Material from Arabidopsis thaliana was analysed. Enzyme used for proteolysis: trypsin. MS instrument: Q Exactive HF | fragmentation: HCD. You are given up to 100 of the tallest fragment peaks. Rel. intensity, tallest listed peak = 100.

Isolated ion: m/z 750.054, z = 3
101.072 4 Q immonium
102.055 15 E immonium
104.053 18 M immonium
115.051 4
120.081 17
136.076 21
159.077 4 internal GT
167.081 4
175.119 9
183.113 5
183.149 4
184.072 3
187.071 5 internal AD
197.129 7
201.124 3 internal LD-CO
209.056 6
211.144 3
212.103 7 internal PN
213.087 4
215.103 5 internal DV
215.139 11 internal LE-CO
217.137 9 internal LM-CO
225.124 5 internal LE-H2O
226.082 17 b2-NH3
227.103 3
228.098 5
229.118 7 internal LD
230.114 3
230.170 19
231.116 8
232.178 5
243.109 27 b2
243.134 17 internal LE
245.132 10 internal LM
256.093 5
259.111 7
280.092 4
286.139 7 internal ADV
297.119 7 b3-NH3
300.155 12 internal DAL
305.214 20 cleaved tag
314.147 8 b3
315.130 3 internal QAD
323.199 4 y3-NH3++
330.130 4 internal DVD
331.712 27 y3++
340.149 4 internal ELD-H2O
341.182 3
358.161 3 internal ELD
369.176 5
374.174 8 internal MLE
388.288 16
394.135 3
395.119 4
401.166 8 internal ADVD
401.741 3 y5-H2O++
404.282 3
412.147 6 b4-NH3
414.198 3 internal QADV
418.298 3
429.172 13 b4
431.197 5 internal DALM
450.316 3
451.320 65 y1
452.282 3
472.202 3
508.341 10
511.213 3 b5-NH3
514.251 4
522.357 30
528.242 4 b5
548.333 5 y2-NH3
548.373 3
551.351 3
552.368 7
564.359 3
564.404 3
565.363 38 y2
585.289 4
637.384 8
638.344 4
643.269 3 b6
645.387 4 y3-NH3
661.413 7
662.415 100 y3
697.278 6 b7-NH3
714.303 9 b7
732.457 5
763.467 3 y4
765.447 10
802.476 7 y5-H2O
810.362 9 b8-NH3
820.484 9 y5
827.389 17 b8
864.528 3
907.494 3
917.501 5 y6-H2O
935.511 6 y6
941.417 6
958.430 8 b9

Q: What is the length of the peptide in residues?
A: 18 residues long.

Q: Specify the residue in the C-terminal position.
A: The residue is lysine (K).

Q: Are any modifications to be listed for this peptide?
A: Yes, the following: a TMTpro tag on K18.

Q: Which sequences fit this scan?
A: NQADVDALMLELDGTPNK(tmtpro)
ID confidence: 99%
Alternatives: n/a

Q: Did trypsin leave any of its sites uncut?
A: None present.

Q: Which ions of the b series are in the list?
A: b2, b3, b4, b5, b6, b7, b8 and b9.

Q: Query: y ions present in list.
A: y1, y2, y3, y4, y5 and y6.

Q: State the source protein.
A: Enolase 1, chloroplastic (ENO1, Q9C9C4), residues 131 to 148 (not unique: other genes encoding it, 2).